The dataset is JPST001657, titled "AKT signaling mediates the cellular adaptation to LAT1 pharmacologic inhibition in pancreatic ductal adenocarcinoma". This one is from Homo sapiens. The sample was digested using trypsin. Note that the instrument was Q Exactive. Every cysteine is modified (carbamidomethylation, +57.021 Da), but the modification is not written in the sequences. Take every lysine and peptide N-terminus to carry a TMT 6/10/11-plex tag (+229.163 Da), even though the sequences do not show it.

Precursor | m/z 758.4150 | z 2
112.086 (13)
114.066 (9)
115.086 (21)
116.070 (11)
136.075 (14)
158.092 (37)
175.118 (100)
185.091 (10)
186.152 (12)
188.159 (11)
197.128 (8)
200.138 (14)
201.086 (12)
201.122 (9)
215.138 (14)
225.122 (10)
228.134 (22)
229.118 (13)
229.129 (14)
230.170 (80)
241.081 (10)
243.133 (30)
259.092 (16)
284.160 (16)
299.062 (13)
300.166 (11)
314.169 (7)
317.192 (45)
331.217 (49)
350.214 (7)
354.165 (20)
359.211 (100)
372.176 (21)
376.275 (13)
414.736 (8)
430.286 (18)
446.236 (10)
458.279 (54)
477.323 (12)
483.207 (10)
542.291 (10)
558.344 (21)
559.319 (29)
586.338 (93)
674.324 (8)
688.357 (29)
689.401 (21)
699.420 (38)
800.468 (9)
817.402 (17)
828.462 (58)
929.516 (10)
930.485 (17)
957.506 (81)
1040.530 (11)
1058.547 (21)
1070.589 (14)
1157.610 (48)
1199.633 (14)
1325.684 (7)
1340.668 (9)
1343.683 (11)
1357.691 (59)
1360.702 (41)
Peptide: EVQLEELEAAR (firm, 99%)
Modified residues: only the fixed ones
Chemical formula: C62[13C]4H111N16[15N]O23
Monoisotopic mass: 1514.8143 Da
Precursor mass error: +0.7 ppm
Bonds covered: 9 of 10
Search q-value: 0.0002
From protein: Galactokinase (GALK1, P51570)
Location: 257-267
Taxon: Homo sapiens
Observed mass: 1514.815 Da
What each peak is: 112.086 -> imm R-NH3; 158.092 -> y1-NH3; 175.118 -> y1; 200.138 -> internal-VQ-CO; 201.086 -> internal-EA; 215.138 -> internal-LE-CO; 225.122 -> internal-LE-H2O; 228.134 -> internal-VQ; 229.129 -> y2-NH3; 230.170 -> tag ion; 241.081 -> internal-EE-H2O; 243.133 -> internal-LE; 259.092 -> internal-EE; 300.166 -> y3-NH3; 314.169 -> internal-LEA; 317.192 -> y3; 331.217 -> a1; 354.165 -> internal-LEE-H2O; 359.211 -> b1; 372.176 -> internal-LEE; 430.286 -> a2; 446.236 -> y4; 458.279 -> b2; 542.291 -> y5-NH3; 558.344 -> a3; 559.319 -> y5; 586.338 -> b3; 688.357 -> y6; 699.420 -> b4; 800.468 -> a5; 817.402 -> y7; 828.462 -> b5; 929.516 -> a6; 930.485 -> y8; 957.506 -> b6; 1040.530 -> y9-H2O; 1058.547 -> y9; 1070.589 -> b7; 1157.610 -> y10; 1199.633 -> b8